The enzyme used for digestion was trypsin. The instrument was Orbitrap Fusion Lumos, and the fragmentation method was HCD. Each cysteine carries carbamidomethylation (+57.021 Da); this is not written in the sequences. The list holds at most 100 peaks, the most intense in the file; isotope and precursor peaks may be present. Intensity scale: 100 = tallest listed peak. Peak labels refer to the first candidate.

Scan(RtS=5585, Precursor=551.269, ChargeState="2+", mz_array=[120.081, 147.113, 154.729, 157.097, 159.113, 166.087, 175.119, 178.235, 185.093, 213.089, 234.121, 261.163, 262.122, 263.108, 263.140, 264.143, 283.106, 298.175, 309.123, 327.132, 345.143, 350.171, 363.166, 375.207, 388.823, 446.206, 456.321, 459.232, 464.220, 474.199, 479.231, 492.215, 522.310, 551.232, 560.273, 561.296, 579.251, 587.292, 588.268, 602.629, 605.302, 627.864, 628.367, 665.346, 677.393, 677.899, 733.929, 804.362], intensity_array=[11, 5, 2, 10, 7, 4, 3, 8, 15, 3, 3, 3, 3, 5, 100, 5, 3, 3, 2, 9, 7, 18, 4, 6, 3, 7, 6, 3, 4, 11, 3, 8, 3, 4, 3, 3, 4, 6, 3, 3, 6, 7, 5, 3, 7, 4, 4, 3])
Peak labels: y1 (166.087), y2 (263.140), y3 (350.171), b3 (345.143), b4 (492.215), b5 (605.302), y4-H2O (479.231), b2-H2O (213.089), b3-H2O (327.132), b4-H2O (474.199), b5-H2O (587.292), b5-NH3 (588.268), a4 (464.220), int. SP-CO (157.097), int. SP (185.093), int. FI (261.163), int. NF (262.122), int. TNF (363.166), int. NFI (375.207), Imm-F (120.081), y2 13C (264.143)
Likeliest peptide: ETNFIFSPF
Reliability: firm
Intensity explained: 68%; Specificity: one end was not made by the enzyme; Order not fixed by the main ion series: E1-N3